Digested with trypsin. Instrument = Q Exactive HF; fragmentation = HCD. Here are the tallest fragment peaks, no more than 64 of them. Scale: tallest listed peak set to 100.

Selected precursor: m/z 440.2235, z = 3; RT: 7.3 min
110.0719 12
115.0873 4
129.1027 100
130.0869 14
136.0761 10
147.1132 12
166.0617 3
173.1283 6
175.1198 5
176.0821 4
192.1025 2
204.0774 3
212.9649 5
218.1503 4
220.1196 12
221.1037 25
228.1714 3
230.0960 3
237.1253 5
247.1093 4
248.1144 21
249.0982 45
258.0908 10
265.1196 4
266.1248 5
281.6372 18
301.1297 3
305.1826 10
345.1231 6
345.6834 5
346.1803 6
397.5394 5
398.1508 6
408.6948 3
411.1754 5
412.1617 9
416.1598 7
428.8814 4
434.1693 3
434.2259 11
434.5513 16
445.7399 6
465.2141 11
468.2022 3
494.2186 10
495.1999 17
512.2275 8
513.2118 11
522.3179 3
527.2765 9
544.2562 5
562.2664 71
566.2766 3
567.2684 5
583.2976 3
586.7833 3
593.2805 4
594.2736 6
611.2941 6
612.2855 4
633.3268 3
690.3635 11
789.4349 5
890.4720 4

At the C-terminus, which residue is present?
That is lysine (K).

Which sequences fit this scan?
QHYTVKPC[Carbamidomethyl]SAK
Match probability: 0.99

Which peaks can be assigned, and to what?
| m/z | ion |
|---|---|
| 110.0719 | immonium H |
| 129.1027 | y1-H2O |
| 130.0869 | y1-NH3 |
| 136.0761 | immonium Y |
| 147.1132 | y1 |
| 218.1503 | y2 |
| 228.1714 | int. VK |
| 230.0960 | int. PC[Carbamidomethyl]-CO |
| 237.1253 | int. YT-CO |
| 247.1093 | int. YT-H2O |
| 248.1144 | b2-H2O |
| 249.0982 | b2-NH3 |
| 258.0908 | int. PC[Carbamidomethyl] |
| 265.1196 | int. YT |
| 266.1248 | b2 |
| 281.6372 | y5²⁺ |
| 301.1297 | int. HY |
| 305.1826 | y3 |
| 345.1231 | int. PC[Carbamidomethyl]S |
| 345.6834 | y6²⁺ |
| 397.5394 | y10³⁺ |
| 411.1754 | b3-H2O |
| 412.1617 | b3-NH3 |
| 416.1598 | int. PC[Carbamidomethyl]SA |
| 434.2259 | p-H2O³⁺ |
| 434.5513 | p-NH3³⁺ |
| 445.7399 | y8²⁺ |
| 465.2141 | y4 |
| 512.2275 | b4-H2O |
| 513.2118 | b4-NH3 |
| 527.2765 | y9²⁺ |
| 544.2562 | y5-H2O |
| 562.2664 | y5 |
| 586.7833 | b10²⁺ |
| 611.2941 | b5-H2O |
| 612.2855 | b5-NH3 |
| 690.3635 | y6 |
| 789.4349 | y7 |
| 890.4720 | y8 |